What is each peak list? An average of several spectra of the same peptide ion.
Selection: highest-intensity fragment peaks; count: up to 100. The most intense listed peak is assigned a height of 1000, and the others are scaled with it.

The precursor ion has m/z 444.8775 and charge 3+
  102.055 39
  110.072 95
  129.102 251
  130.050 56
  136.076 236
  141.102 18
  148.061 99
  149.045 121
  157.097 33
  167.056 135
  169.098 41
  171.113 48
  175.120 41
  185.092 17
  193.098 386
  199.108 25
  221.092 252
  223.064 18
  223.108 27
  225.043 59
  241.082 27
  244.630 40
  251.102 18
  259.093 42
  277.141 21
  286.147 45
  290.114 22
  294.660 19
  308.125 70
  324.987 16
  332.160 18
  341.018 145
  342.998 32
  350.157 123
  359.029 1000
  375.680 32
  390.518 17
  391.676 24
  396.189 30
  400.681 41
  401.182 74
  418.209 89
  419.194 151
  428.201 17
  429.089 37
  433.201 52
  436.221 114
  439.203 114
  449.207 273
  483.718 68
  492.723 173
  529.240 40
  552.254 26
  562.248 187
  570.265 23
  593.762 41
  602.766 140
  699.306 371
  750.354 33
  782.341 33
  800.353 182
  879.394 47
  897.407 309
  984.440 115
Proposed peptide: KGYSPTHREEE, 99%
Modifications: none; Calculated monoisotopic mass: 1331.6106 Da; Share of listed intensity explained: 65%; Protein: Filaggrin (FLG, P20930); Taxon: Homo sapiens; Stretches of unproven order: G2-Y3, R8-E10
Fragment assignments: imm. E 102.06 | imm. H 110.07 | y(1)-H2O 130.05 | imm. Y 136.08 | y(1) 148.06 | SP-CO internal 157.10 | b(2)-NH3 169.10 | PT-CO internal 171.11 | SP internal 185.09 | GY-CO internal 193.10 | PT internal 199.11 | GY internal 221.09 | YS-CO internal 223.11 | YS internal 251.10 | y(2)-H2O 259.09 | RE internal 286.15 | GYS-H2O internal 290.11 | GYS internal 308.13 | b(3)-NH3 332.16 | y(5) 2+ 350.16 | y(6)-H2O 2+ 391.68 | y(6) 2+ 400.68 | b(4)-H2O 418.21 | b(4)-NH3 419.19 | b(4) 436.22 | prec-NH3 3+ 439.20 | y(7) 2+ 449.21 | y(8)-H2O 2+ 483.72 | y(8) 2+ 492.72 | HREE internal 552.25 | y(4) 562.25 | y(10)-H2O 2+ 593.76 | y(10) 2+ 602.77 | y(5) 699.31 | PTHREE internal 750.35 | y(6)-H2O 782.34 | y(6) 800.35 | y(7)-H2O 879.39 | y(7) 897.41 | y(8) 984.44

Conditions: Sample from Homo sapiens. Fragmentation was done with HCD.